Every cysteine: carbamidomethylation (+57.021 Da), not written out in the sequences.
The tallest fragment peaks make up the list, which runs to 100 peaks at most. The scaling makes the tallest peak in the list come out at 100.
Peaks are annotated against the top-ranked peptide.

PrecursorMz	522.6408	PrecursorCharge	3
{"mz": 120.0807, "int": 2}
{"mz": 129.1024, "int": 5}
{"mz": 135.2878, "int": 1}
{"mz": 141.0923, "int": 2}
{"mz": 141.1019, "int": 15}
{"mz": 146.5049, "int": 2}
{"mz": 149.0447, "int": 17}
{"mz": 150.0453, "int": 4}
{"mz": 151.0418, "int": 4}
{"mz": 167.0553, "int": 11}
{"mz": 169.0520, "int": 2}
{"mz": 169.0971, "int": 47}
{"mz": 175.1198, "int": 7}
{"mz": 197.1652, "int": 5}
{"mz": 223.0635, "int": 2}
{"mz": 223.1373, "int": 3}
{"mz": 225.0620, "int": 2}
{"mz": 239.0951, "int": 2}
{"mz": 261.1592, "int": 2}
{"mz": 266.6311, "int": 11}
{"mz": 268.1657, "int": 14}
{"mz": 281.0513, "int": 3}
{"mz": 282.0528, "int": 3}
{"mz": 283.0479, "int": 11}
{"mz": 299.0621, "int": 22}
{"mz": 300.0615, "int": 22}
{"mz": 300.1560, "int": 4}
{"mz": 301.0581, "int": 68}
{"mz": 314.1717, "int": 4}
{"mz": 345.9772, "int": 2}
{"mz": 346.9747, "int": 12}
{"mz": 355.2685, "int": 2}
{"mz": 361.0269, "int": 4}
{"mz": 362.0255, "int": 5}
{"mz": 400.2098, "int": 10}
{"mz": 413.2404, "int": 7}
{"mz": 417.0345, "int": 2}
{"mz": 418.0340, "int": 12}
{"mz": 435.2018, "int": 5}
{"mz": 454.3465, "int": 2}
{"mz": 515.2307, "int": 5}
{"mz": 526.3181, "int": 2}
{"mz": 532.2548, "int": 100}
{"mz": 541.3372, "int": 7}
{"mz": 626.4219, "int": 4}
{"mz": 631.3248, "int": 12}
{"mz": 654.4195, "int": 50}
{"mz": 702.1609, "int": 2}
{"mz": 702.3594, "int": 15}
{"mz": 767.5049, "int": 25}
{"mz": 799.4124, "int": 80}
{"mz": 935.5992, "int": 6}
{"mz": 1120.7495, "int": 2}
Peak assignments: [(175.1198, "y1 +R"), (435.2018, "y3 +ME"), (532.2548, "y4 +P"), (266.6311, "y4^2"), (631.3248, "y5 +V"), (702.3594, "y6 +A"), (799.4124, "y7 +P"), (400.2098, "y7^2"), (541.3372, "b5"), (654.4195, "b6 +L"), (767.5049, "b7 +I"), (935.5992, "b9 +PA"), (515.2307, "y4-NH3"), (626.4219, "a6"), (141.1019, "int. PA-CO"), (169.0971, "int. PA"), (268.1657, "int. PAV"), (300.1560, "int. VAE"), (314.1717, "int. AEL"), (413.2404, "int. LVAE")]
Peptide call: KLVAELIPAVPMER
Match probability: 0.99
Alternative assignments: n/a
Molecular formula: C71H124N18O19S; Theoretical neutral mass: 1564.9011 Da; Bond coverage: 8 of 13; Neutral mass: 1564.901 Da; Stretches of unproven order: K1-E5, M12-E13

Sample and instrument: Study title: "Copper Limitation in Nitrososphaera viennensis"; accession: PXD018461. Taxonomy: Nitrososphaera viennensis EN76. The sample: strain: EN76; material: cells; treatment: copper limitation (TETA chelator); time: 13 days; extract: TRIzol protein extract. The enzyme used for digestion was trypsin. Recorded on Q Exactive Plus. Peaks come from MaxQuant's processed lists, in which most multiply charged fragments are given as 1+.